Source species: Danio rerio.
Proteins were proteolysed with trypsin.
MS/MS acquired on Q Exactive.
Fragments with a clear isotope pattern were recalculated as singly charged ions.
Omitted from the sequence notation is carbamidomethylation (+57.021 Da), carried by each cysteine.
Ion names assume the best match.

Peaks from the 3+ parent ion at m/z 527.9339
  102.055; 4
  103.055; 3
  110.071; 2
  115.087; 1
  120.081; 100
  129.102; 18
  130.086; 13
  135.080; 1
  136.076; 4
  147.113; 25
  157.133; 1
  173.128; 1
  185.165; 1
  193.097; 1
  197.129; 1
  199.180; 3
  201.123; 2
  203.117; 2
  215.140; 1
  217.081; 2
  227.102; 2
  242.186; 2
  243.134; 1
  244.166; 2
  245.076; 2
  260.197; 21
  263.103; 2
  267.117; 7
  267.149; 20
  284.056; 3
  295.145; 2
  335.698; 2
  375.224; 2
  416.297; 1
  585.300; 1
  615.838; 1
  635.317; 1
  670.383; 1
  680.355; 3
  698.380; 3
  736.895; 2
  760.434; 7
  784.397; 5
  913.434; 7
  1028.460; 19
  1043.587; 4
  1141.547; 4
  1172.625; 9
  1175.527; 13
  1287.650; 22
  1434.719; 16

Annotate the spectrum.
147.113,y1 +K
260.197,y2 +L
375.224,y3 +D
1043.587,y9
1172.625,y10 +E
1287.650,y11 +D
1434.719,y12 +F
295.145,b2 +FF
129.102,y1-H2O
130.086,y1-NH3
242.186,y2-H2O
267.149,a2
215.140,int(LE-CO)
217.081,int(DE-CO)
243.134,int(LE)
245.076,int(DE)
263.103,int(FD)
102.055,immonium E
120.081,immonium F

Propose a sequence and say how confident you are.
FFDEGVRNLEDLK
Match probability: 99%
Could also be: none close